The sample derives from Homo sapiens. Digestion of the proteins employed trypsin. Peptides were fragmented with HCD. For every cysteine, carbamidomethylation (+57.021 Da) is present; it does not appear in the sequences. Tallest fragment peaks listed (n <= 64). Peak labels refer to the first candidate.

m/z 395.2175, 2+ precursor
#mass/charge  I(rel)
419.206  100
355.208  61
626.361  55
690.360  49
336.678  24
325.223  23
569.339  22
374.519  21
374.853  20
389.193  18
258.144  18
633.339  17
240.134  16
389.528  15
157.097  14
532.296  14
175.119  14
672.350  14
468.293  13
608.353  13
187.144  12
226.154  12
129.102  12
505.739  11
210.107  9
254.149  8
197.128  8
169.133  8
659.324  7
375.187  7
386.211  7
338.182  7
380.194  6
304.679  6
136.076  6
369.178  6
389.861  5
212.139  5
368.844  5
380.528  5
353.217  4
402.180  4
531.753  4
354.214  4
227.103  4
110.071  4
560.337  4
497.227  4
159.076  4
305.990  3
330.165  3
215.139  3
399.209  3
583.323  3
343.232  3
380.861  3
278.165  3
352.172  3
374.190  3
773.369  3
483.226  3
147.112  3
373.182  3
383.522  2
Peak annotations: {"y1 +R": 175.12, "y3 +PM[Oxidation]": 419.21, "y4 +L": 532.30, "y5 +T": 633.34, "y6 +G": 690.36, "b2 +VG": 157.10, "b3 +T": 258.14, "y3-CH4SO": 355.21, "y3-NH3": 402.18, "y4-CH4SO": 468.29, "y5-CH4SO": 569.34, "y6-CH4SO": 626.36, "y6-H2O": 672.35, "y6-H2O²⁺": 336.68, "b3-H2O": 240.13, "b4-H2O": 353.22, "a2": 129.10, "precursor-H2O²⁺": 386.21}
Sequence: VGTLPM[Oxidation]R
ID confidence: near certain, 99%
Monoisotopic mass: 788.4215 Da; Error: -1.3 ppm; Matched intensity: 59%; Species: Homo sapiens